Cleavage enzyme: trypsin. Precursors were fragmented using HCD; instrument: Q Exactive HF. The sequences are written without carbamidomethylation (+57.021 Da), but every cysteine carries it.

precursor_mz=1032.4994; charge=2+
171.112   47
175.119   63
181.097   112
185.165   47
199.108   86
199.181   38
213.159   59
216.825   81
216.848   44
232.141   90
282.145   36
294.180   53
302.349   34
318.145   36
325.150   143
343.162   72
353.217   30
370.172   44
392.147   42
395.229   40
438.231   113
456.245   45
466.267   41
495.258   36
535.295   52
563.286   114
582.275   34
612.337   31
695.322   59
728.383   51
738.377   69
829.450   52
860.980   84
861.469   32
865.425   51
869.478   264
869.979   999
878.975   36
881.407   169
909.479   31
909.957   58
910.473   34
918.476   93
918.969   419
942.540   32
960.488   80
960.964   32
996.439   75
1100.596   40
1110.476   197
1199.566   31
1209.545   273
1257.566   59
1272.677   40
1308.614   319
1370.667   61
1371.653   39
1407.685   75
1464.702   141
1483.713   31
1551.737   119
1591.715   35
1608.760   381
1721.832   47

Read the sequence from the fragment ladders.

Neutral precursor mass: 2062.984 Da, from m/z 1032.4994 at charge 2+.

With water plus a proton (19.018) as the starting point, the y ladder from the C-terminus reads:
y1 175.119: +156.101 = R
y2 232.141: +57.022 = G
y 535.295: +303.154 = a mass that would fit F + R, or M(+15.99) + R
y 695.322: +160.027 = C(+57.02)
y 881.407: +186.085 = W
y 996.439: +115.032 = D
y 1110.476: +114.037 = N
y 1209.545: +99.069 = V
y 1308.614: +99.069 = V
y 1407.685: +99.071 = V
y 1464.702: +57.017 = G
y 1551.737: +87.035 = S
y 1608.760: +57.023 = G
y 1721.832: +113.072 = L/I
From: last y ion; to: whole peptide (MH+); difference: 342.16 = an open gap

b ions read from the N-terminal end; the starting point is a proton (1.007):
b 343.162: +342.155 = an open gap
b 456.245: +113.083 = L/I

What the steps support is [342.155 Da]LGSGVVVNDWC[303.154 Da]GR; they leave the rest open. L = Leu or Ile.

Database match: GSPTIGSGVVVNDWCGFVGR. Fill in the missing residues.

- GSPT: calculated 342.154, observed 342.155
- GFV: calculated 303.158, observed 303.154
Peptide mass: 2062.989 Da (calculated).

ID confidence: 0.99
Ion assignments: 171.112 -> int IG, 175.119 -> y1, 181.097 -> int PT-H2O, 199.108 -> int PT, 232.141 -> y2, 325.150 -> b4-H2O, 343.162 -> b4, 438.231 -> b5-H2O, 456.245 -> b5, 495.258 -> b6-H2O, 535.295 -> y5, 695.322 -> y6, 738.377 -> b9-H2O, 881.407 -> y7, 960.488 -> y18++, 996.439 -> y8, 1110.476 -> y9, 1209.545 -> y10, 1308.614 -> y11, 1407.685 -> y12, 1464.702 -> y13, 1551.737 -> y14, 1591.715 -> y15-NH3, 1608.760 -> y15, 1721.832 -> y16